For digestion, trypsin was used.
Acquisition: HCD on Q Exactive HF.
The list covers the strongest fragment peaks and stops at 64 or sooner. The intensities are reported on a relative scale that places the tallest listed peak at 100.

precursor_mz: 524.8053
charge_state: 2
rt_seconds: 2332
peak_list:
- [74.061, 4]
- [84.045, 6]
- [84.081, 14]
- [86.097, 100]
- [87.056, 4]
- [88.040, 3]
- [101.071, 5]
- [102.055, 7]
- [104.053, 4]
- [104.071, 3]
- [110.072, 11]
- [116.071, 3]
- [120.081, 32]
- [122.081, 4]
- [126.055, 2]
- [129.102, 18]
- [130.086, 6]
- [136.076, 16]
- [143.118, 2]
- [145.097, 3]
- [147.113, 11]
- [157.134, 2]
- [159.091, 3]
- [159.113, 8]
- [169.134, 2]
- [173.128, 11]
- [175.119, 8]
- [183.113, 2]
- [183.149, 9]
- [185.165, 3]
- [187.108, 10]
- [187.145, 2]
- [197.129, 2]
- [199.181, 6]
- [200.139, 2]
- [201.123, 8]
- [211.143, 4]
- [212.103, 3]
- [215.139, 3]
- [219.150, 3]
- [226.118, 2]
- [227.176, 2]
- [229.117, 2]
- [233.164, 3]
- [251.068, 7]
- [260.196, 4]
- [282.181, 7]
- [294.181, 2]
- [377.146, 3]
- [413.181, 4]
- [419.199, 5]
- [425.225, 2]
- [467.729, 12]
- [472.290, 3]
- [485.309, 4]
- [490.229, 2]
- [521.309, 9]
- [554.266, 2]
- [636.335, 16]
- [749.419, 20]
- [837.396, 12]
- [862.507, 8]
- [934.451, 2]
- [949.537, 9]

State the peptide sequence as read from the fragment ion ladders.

From precursor m/z 524.8053 and charge 2+, the neutral mass comes to 1047.596 Da.

With water plus a proton (19.018) as the starting point, the y ladder from the C-terminus reads:
y1 147.113: +128.095 = K
y2 260.196: +113.083 = L/I
y(n) 521.309: +261.113 = a gap (could be F + N, in either order)
y(n) 636.335: +115.026 = D
y(n) 749.419: +113.084 = L/I
y(n) 862.507: +113.088 = L/I
y(n) 949.537: +87.030 = S
Between the last y ion and the whole peptide (MH+): 99.07 = V

So far the sequence reads VSLLD[261.113]LK, with masses in place of the unread parts. Any L could be I.

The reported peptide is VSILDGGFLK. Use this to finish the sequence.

- GGF: calculated 261.111, observed 261.113
Total: 1047.596 Da calculated, 1047.596 Da from the precursor.

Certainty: 99%
Annotated peaks: K-NH3 immonium (84.081) | L/I immonium (86.097) | D immonium (88.040) | F immonium (120.081) | y1-H2O (129.102) | y1-NH3 (130.086) | y1 (147.113) | a2 (159.113) | int(SI-CO) (173.128) | int(SI-H2O) (183.113) | b2 (187.108) | int(IL-CO) (199.181) | int(SI) (201.123) | int(IL) (227.176) | int(LD) (229.117) | y2 (260.196) | b3-H2O (282.181) | int(DGGF) (377.146) | y5 (521.309) | y6 (636.335) | y7 (749.419) | y8 (862.507) | y9 (949.537)